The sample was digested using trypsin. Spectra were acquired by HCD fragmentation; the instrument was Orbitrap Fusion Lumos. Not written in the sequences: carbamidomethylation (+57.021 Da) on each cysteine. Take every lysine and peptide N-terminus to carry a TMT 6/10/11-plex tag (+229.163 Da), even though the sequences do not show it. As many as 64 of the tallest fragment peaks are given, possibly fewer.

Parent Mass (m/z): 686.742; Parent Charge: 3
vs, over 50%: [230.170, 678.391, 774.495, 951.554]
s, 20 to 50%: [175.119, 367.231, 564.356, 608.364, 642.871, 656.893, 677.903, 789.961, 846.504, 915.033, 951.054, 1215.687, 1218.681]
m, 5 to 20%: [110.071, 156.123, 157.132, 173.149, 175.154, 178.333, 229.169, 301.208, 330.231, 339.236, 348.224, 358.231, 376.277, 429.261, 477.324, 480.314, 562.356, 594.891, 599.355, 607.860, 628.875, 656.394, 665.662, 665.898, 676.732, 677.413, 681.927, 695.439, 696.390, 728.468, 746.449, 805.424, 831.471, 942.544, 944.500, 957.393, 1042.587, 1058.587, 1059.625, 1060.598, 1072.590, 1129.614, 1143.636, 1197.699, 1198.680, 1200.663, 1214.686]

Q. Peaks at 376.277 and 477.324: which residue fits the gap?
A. The residue mass of threonine (T) is 101.048, which matches the gap of 101.047.

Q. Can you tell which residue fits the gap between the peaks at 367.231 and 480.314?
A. Between the peaks lies a gap of 113.083, matching leucine or isoleucine (L/I), for which the residue mass is 113.084.

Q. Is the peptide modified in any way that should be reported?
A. Negative.

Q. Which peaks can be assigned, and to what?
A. 376.28 = y1 +K | 477.32 = y2 +T | 564.36 = y3 +S | 774.50 = y5 +PL | 594.89 = y7^2 +GK | 681.93 = y9^2 +SS | 746.45 = y10^2 +E | 789.96 = y11^2 +S | 846.50 = y12^2 +L | 367.23 = b1 +H | 480.31 = b2 +L | 696.39 = b4 +SE | 642.87 = b8^2 | 339.24 = a1 | 110.07 = immonium H | 230.17 = tag ion

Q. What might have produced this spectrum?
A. HLSESSGKPLSTK
How sure: 99%
Not ruled out: none

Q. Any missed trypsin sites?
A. Count: 0.